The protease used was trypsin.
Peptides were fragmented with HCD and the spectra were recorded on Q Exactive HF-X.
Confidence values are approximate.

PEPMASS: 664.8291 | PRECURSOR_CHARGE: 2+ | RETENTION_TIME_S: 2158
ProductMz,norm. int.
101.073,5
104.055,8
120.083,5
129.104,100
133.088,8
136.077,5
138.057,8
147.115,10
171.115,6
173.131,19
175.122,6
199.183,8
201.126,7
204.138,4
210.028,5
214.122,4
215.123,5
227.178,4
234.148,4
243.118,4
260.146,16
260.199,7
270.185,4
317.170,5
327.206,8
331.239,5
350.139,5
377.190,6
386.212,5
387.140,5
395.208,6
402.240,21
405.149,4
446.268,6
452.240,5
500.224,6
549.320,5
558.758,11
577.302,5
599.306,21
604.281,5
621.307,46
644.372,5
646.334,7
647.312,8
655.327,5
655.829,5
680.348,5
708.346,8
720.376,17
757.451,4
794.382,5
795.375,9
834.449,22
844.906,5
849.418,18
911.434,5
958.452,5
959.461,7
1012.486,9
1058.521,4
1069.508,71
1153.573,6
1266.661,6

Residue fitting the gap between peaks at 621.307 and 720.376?
A difference of 99.069 is observed; it matches valine (V), residue mass 99.068.

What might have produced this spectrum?
MKGYEVPEYGR (0.99)

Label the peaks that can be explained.
175.122 (y1), 395.208 (y3), 621.307 (y5), 720.376 (y6), 849.418 (y7), 1012.486 (y8), 1069.508 (y9), 599.306 (y10^2+), 260.146 (b2), 317.170 (b3), 708.346 (b6), 604.281 (y5-NH3), 243.118 (b2-NH3), 680.348 (a6), 655.829 (precursor-H2O^2+), 350.139 (internal-GYE), 104.055 (immonium M), 136.077 (immonium Y)

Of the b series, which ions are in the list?
b2, b3 and b6.

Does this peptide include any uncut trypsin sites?
missed=1; after K2.

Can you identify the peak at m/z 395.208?
That peak, m/z 395.208, is y3: the last 3 residues (YGR), charge 1+.

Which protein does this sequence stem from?
DNA gyrase subunit A (gyrA, A0AB35FYR5, Leuconostoc gelidum), residues 569 to 579; number of other genes with the same peptide: 1.